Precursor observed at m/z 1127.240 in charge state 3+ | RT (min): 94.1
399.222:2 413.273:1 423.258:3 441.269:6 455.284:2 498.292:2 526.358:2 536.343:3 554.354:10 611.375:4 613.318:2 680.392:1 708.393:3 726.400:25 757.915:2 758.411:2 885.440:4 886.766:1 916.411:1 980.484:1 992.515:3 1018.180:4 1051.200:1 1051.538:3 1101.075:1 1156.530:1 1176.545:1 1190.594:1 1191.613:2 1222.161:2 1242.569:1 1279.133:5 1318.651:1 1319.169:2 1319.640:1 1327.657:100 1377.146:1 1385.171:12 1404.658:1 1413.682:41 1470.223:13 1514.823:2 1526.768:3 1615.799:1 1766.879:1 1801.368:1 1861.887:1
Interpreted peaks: 1279.133: y25^2+ | 1327.657: y26^2+ | 1385.171: y27^2+ | 1413.682: y28^2+ | 1470.223: y29^2+ | 1526.768: y30^2+ | 1018.180: y30^3+ | 1051.200: y31^3+ | 441.269: b4 | 554.354: b5 | 611.375: b6 | 726.400: b7 | 1318.651: y26-H2O^2+ | 423.258: b4-H2O | 536.343: b5-H2O | 708.393: b7-H2O | 413.273: a4 | 526.358: a5 | 399.222: internal-ILGD | 1051.538: y31^3+ 13C
Top candidate: EVVILGDPPPSGSIYGADFFKPGELVSATGMTK
Estimated confidence: tentative
Neutral mass: 3378.698 Da

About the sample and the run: Digestion: trypsin. How were the spectra acquired? On LTQ Orbitrap Velos, using CID.